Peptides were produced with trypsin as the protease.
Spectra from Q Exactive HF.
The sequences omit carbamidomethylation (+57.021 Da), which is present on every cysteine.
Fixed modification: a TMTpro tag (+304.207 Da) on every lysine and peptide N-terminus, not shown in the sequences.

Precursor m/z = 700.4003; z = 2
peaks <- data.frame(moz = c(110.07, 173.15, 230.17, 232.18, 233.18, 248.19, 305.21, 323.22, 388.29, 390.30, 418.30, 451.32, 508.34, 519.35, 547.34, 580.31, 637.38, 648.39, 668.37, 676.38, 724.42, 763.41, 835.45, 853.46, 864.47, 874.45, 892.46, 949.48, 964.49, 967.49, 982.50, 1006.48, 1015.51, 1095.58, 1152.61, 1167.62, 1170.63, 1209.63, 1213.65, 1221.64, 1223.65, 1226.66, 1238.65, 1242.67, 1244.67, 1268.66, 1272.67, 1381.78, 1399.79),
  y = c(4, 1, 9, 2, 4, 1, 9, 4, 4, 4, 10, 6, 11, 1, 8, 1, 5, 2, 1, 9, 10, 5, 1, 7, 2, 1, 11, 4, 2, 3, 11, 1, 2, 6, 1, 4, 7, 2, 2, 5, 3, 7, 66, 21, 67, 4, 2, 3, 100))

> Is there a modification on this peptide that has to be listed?
No, nothing to report.

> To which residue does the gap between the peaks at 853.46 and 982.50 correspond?
The step is 129.04; glutamate (E) has residue mass 129.04 and matches it.

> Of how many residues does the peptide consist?
Number of residues: 7.

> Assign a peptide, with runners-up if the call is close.
LEESEGK [near certain]

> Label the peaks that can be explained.
305.21  cleaved tag
390.30  a1
418.30  b1
451.32  y1
508.34  y2
519.35  a2
547.34  b2
637.38  y3
648.39  a3
676.38  b3
724.42  y4
763.41  b4
835.45  y5-H2O
853.46  y5
864.47  a5
874.45  b5-H2O
892.46  b5
949.48  b6
964.49  y6-H2O
982.50  y6
1399.79  parent